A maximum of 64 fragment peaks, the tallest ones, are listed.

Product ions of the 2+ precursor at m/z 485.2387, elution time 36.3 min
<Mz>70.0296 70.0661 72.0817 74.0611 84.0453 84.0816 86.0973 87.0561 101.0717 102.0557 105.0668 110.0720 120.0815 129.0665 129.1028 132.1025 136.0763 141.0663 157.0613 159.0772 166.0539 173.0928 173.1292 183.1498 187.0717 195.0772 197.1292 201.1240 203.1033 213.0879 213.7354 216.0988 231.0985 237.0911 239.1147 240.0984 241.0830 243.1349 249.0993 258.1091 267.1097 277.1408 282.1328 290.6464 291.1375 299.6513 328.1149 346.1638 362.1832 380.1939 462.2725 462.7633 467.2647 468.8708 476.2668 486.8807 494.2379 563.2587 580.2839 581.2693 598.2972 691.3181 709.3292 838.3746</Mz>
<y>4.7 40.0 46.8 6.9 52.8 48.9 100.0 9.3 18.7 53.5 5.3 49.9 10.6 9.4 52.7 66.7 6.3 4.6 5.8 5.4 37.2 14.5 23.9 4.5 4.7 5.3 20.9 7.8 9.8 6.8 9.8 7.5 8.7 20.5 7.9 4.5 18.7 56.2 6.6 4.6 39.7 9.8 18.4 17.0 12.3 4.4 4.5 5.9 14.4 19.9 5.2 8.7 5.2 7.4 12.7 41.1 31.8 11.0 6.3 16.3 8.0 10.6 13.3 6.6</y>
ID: HEINSQEL, probability 0.99
Modified residues: none; Elemental formula: C40H64N12O16; Monoisotopic mass: 968.4563 Da; Precursor mass error: +6.7 ppm; Protein: Nuclear pore complex protein Nup133 (NUP133, Q8WUM0); Order taken from the database: H1-E2
Identified fragments: 132.1025 y1 | 267.1097 b2 | 380.1939 b3 | 494.2379 b4 | 581.2693 b5 | 291.1375 b5(2+) | 709.3292 b6 | 838.3746 b7 | 243.1349 y2-H2O | 249.0993 b2-H2O | 362.1832 b3-H2O | 563.2587 b5-H2O | 282.1328 b5-H2O(2+) | 691.3181 b6-H2O | 346.1638 b6-H2O(2+) | 239.1147 a2 | 216.0988 internal-SQ | 240.0984 internal-QE-H2O | 258.1091 internal-QE | 84.0453 imm(E-H2O) | 86.0973 imm(L/I) | 87.0561 imm(N) | 101.0717 imm(Q) | 102.0557 imm(E) | 110.0720 imm(H)

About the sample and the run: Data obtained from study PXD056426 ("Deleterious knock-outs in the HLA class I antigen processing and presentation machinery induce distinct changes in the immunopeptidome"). The sample under study is from Homo sapiens. Sample details: strain: HAP1; material: cultured cells; extract: HLA class I immunopeptides (W6/32 immunoprecipitation). No digest: the peptides were measured without adding a protease. How were the spectra acquired? On Q Exactive HF, using HCD.